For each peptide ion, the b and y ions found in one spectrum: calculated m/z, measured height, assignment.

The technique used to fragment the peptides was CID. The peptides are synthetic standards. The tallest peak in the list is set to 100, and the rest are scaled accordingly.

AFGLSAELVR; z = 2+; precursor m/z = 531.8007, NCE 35
175.1190 4 y1
219.1128 15 b2
274.1874 6 y2
276.1343 23 b3
387.2714 9 y3
389.2183 21 b4
394.2372 1 y7^2+
422.7480 8 y8^2+
476.2504 21 b5
496.2822 9 y9^2+
516.3140 30 y4
547.2875 8 b6
587.3511 54 y5
674.3832 100 y6
676.3301 6 b7
787.4672 11 y7
789.4141 5 b8
844.4887 63 y8
888.4825 8 b9

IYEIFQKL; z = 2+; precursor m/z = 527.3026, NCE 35
260.1969 12 y2
277.1547 40 b2
388.2554 8 y3
389.2289 2 y6^2+
406.1973 32 b3
461.7553 24 b7^2+
470.7606 7 y7^2+
519.2813 15 b4
535.3239 25 y4
648.4079 34 y5
666.3497 7 b5
777.4505 100 y6
794.4083 22 b6
922.5033 15 b7
940.5139 12 y7

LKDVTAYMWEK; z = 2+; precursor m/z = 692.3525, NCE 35
242.1863 10 b2
276.1554 2 y2
357.2133 9 b3
456.2816 10 b4
462.2347 7 y3
557.3293 7 b5
593.2752 12 y4
619.2997 3 b10^2+
628.3665 20 b6
635.8105 30 y10^2+
756.3385 19 y5
791.4298 9 b7
827.3756 25 y6
922.4703 8 b8
928.4233 55 y7
1027.4917 27 y8
1108.5496 6 b9
1142.5187 100 y9
1237.5922 8 b10

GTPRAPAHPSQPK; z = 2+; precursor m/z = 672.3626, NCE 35
244.1656 21 y2
326.1823 1 b7^2+
372.2242 2 y3
394.7117 3 b8^2+
412.2303 6 b4
443.2381 5 b9^2+
459.2562 4 y4
466.7511 2 y9^2+
483.2674 2 b5
486.7541 4 b10^2+
550.7834 23 b11^2+
556.3090 66 y5
593.3280 22 y11^2+
599.3098 15 b12^2+
651.3573 16 b7
693.3679 3 y6
788.4162 100 b8
861.4577 9 y8
885.4689 4 b9
932.4948 11 y9
972.5010 4 b10
1100.5596 50 b11
1197.6123 1 b12

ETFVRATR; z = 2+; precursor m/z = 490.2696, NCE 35
175.1190 9 y1
231.0975 1 b2
252.1561 2 y4^2+
276.1666 4 y2
301.6903 2 y5^2+
347.2037 15 y3
375.2245 10 y6^2+
378.1660 3 b3
403.2138 2 b7^2+
425.7483 100 y7^2+
477.2344 2 b4
503.3049 2 y4
602.3733 4 y5
633.3355 5 b5
704.3726 2 b6
749.4417 3 y6
805.4203 11 b7

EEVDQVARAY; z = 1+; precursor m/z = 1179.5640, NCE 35
409.2194 2 y3
480.2565 2 y4
579.3250 2 y5
601.2464 1 b5
700.3148 2 b6
707.3835 100 y6
822.4105 4 y7
921.4789 34 y8
927.4531 18 b8
998.4902 14 b9
1050.5215 18 y9

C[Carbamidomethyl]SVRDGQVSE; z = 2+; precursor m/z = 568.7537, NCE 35
235.0925 57 y2
334.1609 14 y3
338.1476 1 b6^2+
347.1384 3 b3
402.1769 7 b7^2+
451.7111 32 b8^2+
462.2195 2 y4
488.7383 15 y9^2+
495.2271 81 b9^2+
503.2395 3 b4
519.2409 6 y5
618.2664 13 b5
634.2679 6 y6
790.3690 5 y7
803.3464 38 b7
889.4374 3 y8
902.4149 100 b8
989.4469 13 b9

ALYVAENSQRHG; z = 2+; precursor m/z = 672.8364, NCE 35
213.0982 8 y2
348.1918 32 b3
369.1993 20 y3
414.1914 17 y7^2+
447.2602 16 b4
449.7099 15 y8^2+
497.2579 11 y4
499.2441 55 y9^2+
518.2973 11 b5
566.7909 9 b10^2+
580.7758 80 y10^2+
584.2899 24 y5
635.3204 82 b11^2+
637.3178 39 y11^2+
647.3399 12 b6
698.3329 45 y6
761.3828 8 b7
827.3754 44 y7
848.4149 5 b8
898.4126 100 y8
997.4810 22 y9
1132.5746 47 b10
1160.5443 7 y10

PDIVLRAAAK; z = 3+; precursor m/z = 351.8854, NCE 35
213.0870 18 b2
315.2083 5 y6^2+
326.1711 36 b3
364.7425 23 y7^2+
383.2345 5 b7^2+
418.7531 14 b8^2+
421.2845 91 y8^2+
454.2716 9 b9^2+
478.7980 100 y9^2+

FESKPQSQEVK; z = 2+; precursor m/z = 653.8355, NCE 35
246.1812 6 y2
277.1183 5 b2
364.1503 5 b3
375.2238 3 y3
408.2165 2 y7^2+
466.7273 2 b8^2+
472.2640 2 y8^2+
515.7800 54 y9^2+
531.2485 5 b9^2+
580.7828 10 b10^2+
589.2980 10 b5
590.3144 10 y5
718.3730 1 y6
804.3887 2 b7
815.4258 100 y7
932.4472 5 b8
943.5208 5 y8
1030.5527 10 y9
1061.4899 19 b9
1159.5953 5 y10
1160.5582 10 b10